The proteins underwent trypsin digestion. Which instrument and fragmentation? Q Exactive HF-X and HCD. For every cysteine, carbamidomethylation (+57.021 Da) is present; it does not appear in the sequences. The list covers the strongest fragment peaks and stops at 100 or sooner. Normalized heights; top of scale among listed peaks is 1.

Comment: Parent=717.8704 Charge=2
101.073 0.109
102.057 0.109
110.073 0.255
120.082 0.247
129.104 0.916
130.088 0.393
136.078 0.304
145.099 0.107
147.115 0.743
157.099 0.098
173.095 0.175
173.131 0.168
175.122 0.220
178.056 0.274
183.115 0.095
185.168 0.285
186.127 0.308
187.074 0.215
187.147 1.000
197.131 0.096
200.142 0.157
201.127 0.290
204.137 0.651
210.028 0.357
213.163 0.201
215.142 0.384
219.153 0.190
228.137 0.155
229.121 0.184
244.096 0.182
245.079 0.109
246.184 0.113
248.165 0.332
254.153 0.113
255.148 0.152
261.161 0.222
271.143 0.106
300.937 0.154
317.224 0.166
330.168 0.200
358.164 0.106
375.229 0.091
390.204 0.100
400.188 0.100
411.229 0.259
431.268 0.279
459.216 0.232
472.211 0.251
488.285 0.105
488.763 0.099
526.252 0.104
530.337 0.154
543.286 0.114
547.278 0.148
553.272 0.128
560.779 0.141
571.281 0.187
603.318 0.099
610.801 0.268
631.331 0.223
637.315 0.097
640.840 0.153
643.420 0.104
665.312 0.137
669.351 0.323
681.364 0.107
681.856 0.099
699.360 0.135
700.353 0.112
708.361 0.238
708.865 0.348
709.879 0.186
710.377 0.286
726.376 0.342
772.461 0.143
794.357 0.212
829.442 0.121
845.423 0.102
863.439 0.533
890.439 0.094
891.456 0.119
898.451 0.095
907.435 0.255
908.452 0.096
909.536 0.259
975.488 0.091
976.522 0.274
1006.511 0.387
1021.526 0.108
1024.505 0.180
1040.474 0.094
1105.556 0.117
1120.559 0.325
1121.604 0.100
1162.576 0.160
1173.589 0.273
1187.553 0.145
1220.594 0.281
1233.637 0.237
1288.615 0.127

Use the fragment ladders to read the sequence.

The precursor sits at m/z 717.8704 with charge 2+, so the neutral mass is 1433.726 Da.

Series: y; read from: C-terminus; start: water plus a proton (19.018):
y1 147.115: +128.097 = K
y2 248.165: +101.050 = T
y3 411.229: +163.064 = Y
y4 526.252: +115.023 = D
y6 726.376: +200.124 = a gap, perhaps L/I + S, or T + V
y7 863.439: +137.063 = H
y8 976.522: +113.083 = L/I
y9 1105.556: +129.034 = E
y10 1220.594: +115.038 = D
Whole peptide (MH+) minus the last y ion: 214.14 = a gap, perhaps L/I + T

b series, reading in from the N-terminus, initial value a proton (1.007):
b2 215.142: +214.135 = a gap, perhaps L/I + T
b3 330.168: +115.026 = D
b4 459.216: +129.048 = E
b ion 1024.505: +565.289 = a gap (residues unknown)
b ion 1187.553: +163.048 = Y
b ion 1288.615: +101.062 = T
From: last b ion; to: whole peptide (MH+ - H2O); difference: 128.11 = K

That gives {214.135}DELH{200.124}DYTK; these steps do not settle the rest. Mass does not tell L from I, so L stands for either.

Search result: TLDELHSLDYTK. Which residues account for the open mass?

Gap 214.135 -> TL (214.132)
Gap 200.124 -> SL (200.116)
Whole peptide: calculated 1433.704 Da, measured 1433.726.

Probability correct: 99%
Annotation:
102.06 → imm. E
110.07 → imm. H
129.10 → y1-H2O
130.09 → y1-NH3
136.08 → imm. Y
147.12 → y1
187.15 → a2
197.13 → b2-H2O
215.14 → b2
248.17 → y2
330.17 → b3
358.16 → LDE internal
411.23 → y3
459.22 → b4
488.76 → y8++
526.25 → y4
610.80 → y10++
708.36 → y6-H2O
708.87 → precursor-H2O++
726.38 → y6
845.42 → y7-H2O
863.44 → y7
891.46 → b8-H2O
976.52 → y8
1006.51 → b9-H2O
1024.51 → b9
1105.56 → y9
1187.55 → b10
1220.59 → y10
1288.62 → b11